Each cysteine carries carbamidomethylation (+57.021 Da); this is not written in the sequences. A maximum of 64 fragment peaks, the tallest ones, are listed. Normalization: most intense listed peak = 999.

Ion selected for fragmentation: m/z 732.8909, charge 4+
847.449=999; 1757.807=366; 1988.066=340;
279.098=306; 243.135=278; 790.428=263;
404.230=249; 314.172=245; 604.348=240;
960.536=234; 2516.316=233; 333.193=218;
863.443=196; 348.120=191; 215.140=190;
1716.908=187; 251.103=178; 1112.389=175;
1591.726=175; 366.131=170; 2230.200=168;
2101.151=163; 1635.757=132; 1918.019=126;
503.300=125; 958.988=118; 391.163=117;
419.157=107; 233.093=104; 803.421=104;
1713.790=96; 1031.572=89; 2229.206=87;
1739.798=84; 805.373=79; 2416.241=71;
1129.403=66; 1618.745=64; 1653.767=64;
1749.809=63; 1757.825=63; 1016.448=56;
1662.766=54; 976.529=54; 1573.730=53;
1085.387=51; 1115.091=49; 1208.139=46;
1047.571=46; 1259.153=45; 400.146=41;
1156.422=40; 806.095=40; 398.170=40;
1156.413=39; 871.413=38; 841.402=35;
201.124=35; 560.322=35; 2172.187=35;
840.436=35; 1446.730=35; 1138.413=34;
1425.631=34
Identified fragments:
790.428,y14++
1716.908,y15
1988.066,y18
2101.151,y19
2172.187,y20
2229.206,y21
1208.139,y23++
2516.316,y24
243.135,b2
314.172,b3
215.140,a2
2230.200,y21 isotope
Best candidate: IEAVTGEGAIASLHAQSDQLHDIAQLLK [90%]
Mods: none
Theoretical neutral mass: 2927.5352 Da
Matched intensity: 26%
Protein's organism: Enterobacter cloacae
Precursor neutral mass: 2927.534 Da

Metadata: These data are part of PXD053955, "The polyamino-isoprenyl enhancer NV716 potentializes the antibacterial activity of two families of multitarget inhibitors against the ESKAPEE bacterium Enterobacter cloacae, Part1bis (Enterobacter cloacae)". The analysed material came from Enterobacter cloacae. Conditions of this sample: strain: ATCC 23355; material: cell lysate; extract: streptavidin enrichment of click-labelled proteins. Digested with trypsin. The instrument used was Q Exactive Plus. Note that fragments of known charge are reported as if singly charged.